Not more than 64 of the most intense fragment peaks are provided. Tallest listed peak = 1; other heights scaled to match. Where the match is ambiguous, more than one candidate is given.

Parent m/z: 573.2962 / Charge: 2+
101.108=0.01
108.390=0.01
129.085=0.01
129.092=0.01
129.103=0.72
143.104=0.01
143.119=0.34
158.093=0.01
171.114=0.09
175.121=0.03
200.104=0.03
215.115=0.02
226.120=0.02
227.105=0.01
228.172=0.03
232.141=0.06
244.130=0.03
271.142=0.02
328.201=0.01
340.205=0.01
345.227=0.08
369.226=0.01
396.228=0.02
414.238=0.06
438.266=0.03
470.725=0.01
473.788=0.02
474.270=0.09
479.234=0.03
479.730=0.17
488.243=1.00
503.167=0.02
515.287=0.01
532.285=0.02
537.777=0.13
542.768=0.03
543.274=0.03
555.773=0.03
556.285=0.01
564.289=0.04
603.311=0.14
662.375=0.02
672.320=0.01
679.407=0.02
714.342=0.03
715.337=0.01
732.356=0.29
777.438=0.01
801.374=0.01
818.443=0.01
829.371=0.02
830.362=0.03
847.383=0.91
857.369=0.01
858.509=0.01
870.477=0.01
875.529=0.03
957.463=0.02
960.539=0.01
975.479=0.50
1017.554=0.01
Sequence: AVKDEEEIGR 0.99
Modifications: none
Theoretical neutral mass: 1144.5724 Da
Error: +4.7 ppm
Intensity explained: 78%
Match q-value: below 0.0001
Protein match: Aminopeptidase YpdF (DEACI_2490, A0A8S0WGS5)
Precursor neutral mass: 1144.578 Da
Marked peaks:
101.108=0.01 (Imm-K)
108.390=0.01 (?)
129.085=0.01 (?)
129.092=0.01 (?)
129.103=0.72 (?)
143.104=0.01 (?)
143.119=0.34 (a2)
158.093=0.01 (y1-NH3)
171.114=0.09 (b2)
175.121=0.03 (y1)
200.104=0.03 (?)
215.115=0.02 (y2-NH3)
226.120=0.02 (?)
227.105=0.01 (?)
228.172=0.03 (VK internal)
232.141=0.06 (y2)
244.130=0.03 (KD internal)
271.142=0.02 (?)
328.201=0.01 (y3-NH3)
340.205=0.01 (?)
345.227=0.08 (y3)
369.226=0.01 (?)
396.228=0.02 (b4-H2O)
414.238=0.06 (b4)
438.266=0.03 (?)
470.725=0.01 (?)
473.788=0.02 (?)
474.270=0.09 (y4)
479.234=0.03 (y8-H2O++)
479.730=0.17 (y8-NH3++)
488.243=1.00 (y8++)
503.167=0.02 (DEEE internal)
515.287=0.01 (a5)
532.285=0.02 (?)
537.777=0.13 (y9++)
542.768=0.03 (?)
543.274=0.03 (b5)
555.773=0.03 (?)
556.285=0.01 (?)
564.289=0.04 (p-H2O++)
603.311=0.14 (y5)
662.375=0.02 (?)
672.320=0.01 (b6)
679.407=0.02 (?)
714.342=0.03 (y6-H2O)
715.337=0.01 (y6-NH3)
732.356=0.29 (y6)
777.438=0.01 (?)
801.374=0.01 (b7)
818.443=0.01 (?)
829.371=0.02 (y7-H2O)
830.362=0.03 (y7-NH3)
847.383=0.91 (y7)
857.369=0.01 (?)
858.509=0.01 (?)
870.477=0.01 (?)
875.529=0.03 (?)
957.463=0.02 (y8-H2O)
960.539=0.01 (?)
975.479=0.50 (y8)
1017.554=0.01 (?)

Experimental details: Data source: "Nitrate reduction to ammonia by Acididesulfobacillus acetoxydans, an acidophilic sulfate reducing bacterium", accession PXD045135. The material is from Acididesulfobacillus acetoxydans. Sample details: strain: DSM 29876; material: cells; medium: anoxic basal medium with glycerol and yeast extract; time: mid-exponential phase; treatment: nitrate as electron acceptor (20 mM nitrate). The peptides result from digestion with trypsin. Fragmentation: HCD; instrument: Orbitrap Exploris 480.